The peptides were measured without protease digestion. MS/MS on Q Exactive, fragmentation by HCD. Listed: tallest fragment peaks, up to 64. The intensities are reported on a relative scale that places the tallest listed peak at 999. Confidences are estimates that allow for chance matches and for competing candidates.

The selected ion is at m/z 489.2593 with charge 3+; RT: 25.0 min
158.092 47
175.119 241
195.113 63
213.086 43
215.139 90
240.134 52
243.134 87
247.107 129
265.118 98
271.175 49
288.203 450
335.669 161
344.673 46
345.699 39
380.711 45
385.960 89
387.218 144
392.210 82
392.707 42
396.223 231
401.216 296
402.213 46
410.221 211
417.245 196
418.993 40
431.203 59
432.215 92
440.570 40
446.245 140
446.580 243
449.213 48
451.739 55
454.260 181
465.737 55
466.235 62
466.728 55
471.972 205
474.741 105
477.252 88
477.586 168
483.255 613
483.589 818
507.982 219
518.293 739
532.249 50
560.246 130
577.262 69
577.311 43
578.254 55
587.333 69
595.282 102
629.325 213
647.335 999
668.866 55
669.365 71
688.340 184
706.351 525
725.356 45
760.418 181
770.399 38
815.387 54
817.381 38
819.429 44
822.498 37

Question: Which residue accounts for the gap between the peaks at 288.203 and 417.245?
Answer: Observed 129.042, residue mass 129.043, matched to glutamate (E).

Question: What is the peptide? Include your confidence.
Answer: EYREKIETELR - 99%

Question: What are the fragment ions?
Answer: 158.09 is y1-NH3, 175.12 is y1, 215.14 is internal IE-CO, 243.13 is internal IE, 265.12 is a2, 271.18 is y2-NH3, 288.20 is y2, 344.67 is b5-H2O^2, 380.71 is y6^2, 401.22 is b6-H2O^2, 410.22 is b6^2, 417.25 is y3, 431.20 is b3-H2O, 446.25 is y10^3, 449.21 is b3, 465.74 is b7-H2O^2, 466.24 is b7-H2O^2 13C, 474.74 is b7^2, 483.26 is precursor-H2O^3, 483.59 is precursor-H2O^3 13C, 518.29 is y4, 560.25 is b4-H2O, 577.31 is internal YREK, 578.25 is b4, 587.33 is y9^2, 629.33 is y5-H2O, 647.34 is y5, 668.87 is y10^2, 669.37 is y10^2 13C, 688.34 is b5-H2O, 706.35 is b5, 760.42 is y6, 819.43 is b6